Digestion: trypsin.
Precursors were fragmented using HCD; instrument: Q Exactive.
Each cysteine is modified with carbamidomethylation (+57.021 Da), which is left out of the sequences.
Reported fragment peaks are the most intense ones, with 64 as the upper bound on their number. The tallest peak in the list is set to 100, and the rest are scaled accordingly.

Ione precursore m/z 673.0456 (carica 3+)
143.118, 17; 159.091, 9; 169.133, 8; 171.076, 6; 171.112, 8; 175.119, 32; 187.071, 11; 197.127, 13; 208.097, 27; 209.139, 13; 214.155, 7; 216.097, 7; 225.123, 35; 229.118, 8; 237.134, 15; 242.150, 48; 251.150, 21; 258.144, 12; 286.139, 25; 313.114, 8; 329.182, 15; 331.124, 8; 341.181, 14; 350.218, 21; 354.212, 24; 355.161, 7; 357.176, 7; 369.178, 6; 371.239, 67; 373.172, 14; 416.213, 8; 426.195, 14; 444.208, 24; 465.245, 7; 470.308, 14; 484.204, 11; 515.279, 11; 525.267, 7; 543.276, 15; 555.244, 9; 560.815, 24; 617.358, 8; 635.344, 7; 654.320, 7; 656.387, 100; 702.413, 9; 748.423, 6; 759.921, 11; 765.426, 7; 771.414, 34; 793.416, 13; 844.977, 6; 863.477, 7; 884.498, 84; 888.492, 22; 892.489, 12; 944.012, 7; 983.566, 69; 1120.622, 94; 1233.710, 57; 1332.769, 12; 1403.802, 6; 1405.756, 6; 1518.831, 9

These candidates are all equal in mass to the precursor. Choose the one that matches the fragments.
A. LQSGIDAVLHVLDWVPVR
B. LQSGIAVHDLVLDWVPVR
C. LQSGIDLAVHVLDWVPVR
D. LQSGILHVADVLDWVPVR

A

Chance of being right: 99%
Peaks accounted for: 175.119 is y1 | 371.239 is y3 | 470.308 is y4 | 656.387 is y5 | 771.414 is y6 | 884.498 is y7 | 983.566 is y8 | 1120.622 is y9 | 560.815 is y9++ | 1233.710 is y10 | 617.358 is y10++ | 1332.769 is y11 | 1403.802 is y12 | 702.413 is y12++ | 1518.831 is y13 | 759.921 is y13++ | 844.977 is y15++ | 888.492 is y16++ | 242.150 is b2 | 329.182 is b3 | 354.212 is y3-NH3 | 944.012 is y17-NH3++ | 225.123 is b2-NH3 | 369.178 is b4-NH3 | 863.477 is b16-H2O++ | 214.155 is a2 | 143.118 is int GI-CO | 169.133 is int VP-CO | 171.112 is int GI | 187.071 is int DA | 197.127 is int VP | 209.139 is int HV-CO | 216.097 is int QS | 229.118 is int ID | 237.134 is int HV | 251.150 is int LH | 258.144 is int SGI | 286.139 is int GID | 350.218 is int VLH | 357.176 is int GIDA | 373.172 is int SGID | 465.245 is int HVLD | 159.091 is immonium W